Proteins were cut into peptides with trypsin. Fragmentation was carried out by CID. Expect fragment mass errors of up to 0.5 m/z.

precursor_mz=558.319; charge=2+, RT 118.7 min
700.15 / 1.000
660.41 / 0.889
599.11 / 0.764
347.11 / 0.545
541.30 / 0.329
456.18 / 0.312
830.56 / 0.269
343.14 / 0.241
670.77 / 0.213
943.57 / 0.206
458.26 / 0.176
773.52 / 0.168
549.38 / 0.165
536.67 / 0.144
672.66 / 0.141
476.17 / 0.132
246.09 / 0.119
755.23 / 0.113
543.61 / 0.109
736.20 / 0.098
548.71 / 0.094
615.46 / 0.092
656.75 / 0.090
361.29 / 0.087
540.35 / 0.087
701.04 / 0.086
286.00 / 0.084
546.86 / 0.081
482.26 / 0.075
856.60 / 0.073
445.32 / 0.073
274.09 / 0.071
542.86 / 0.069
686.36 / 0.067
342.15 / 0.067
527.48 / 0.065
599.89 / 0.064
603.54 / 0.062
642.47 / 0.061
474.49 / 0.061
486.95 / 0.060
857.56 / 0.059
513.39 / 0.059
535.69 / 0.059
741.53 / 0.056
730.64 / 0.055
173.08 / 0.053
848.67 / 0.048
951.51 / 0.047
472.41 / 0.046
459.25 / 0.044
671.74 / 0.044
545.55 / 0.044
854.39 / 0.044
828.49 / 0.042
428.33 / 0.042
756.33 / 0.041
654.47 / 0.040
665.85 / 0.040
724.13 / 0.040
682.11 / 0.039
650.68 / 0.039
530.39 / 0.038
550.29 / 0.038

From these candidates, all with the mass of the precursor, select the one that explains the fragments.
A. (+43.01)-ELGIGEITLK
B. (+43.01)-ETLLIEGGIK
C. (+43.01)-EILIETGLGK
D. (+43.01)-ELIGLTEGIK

Candidate A. b and y ions that find a matching peak: 16 for A, 5 for B, 5 for C and 11 for D.

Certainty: 0.90
What each peak is:
173.08	b1
286.00	b2
343.14	b3
361.29	y3
428.33	a4
456.18	b4
472.41	y9++
513.39	b5
549.38	precursor-H2O++
660.41	y6
773.52	y7
828.49	a8
830.56	y8
943.57	y9
951.51	b9-H2O